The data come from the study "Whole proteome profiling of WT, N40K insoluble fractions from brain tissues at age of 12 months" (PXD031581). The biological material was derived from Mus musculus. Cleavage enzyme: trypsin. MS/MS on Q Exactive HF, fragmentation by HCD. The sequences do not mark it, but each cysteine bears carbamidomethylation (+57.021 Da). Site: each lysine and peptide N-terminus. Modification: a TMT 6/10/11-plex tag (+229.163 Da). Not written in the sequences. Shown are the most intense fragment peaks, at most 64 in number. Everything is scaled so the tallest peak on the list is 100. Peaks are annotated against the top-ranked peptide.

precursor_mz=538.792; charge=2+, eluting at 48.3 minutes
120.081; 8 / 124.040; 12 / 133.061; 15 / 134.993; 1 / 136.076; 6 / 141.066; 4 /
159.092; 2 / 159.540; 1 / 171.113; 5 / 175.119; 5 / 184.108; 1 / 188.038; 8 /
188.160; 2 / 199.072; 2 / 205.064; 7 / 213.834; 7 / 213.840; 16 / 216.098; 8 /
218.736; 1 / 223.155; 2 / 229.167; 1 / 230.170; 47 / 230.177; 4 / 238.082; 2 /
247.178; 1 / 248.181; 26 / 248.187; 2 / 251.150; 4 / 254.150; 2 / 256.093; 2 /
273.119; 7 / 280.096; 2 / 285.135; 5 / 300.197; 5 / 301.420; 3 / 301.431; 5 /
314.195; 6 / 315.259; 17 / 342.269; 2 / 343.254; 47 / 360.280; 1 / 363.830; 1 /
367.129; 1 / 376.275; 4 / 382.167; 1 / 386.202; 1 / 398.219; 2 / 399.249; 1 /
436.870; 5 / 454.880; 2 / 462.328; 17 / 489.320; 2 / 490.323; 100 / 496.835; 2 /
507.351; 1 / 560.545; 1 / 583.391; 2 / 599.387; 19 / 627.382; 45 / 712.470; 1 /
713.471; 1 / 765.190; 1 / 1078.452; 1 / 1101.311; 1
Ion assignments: y1 +N (133.061), y2 +M[+15.9949] (280.096), b1 +L (343.254), b2 +F (490.323), b3 +H (627.382), b5^2 +LG (399.249), y2-64 (216.098), y3-64 (273.119), y4-64 (386.202), a1 (315.259), a2 (462.328), a3 (599.387), int LG (171.113), int GM[+15.9949] (205.064), int HL-28 (223.155), int HL (251.150), int FH (285.135), int FHL (398.219), immonium F (120.081), tag ion (230.170)
Proposed peptide: LFHLGM[+15.9949]N
Probability: 95%
Alternative assignments: none in contention
Mods: oxidation on M6
Elemental formula: C46[13C]4H78N11[15N]O12S
Monoisotopic mass: 1075.5687 Da
Bond coverage: 5 of 6
Source protein: Sulfide:quinone oxidoreductase, mitochondrial (Sqor, Q9R112)
Protein positions: 444-450
Species: Mus musculus
Precursor neutral mass: 1075.569 Da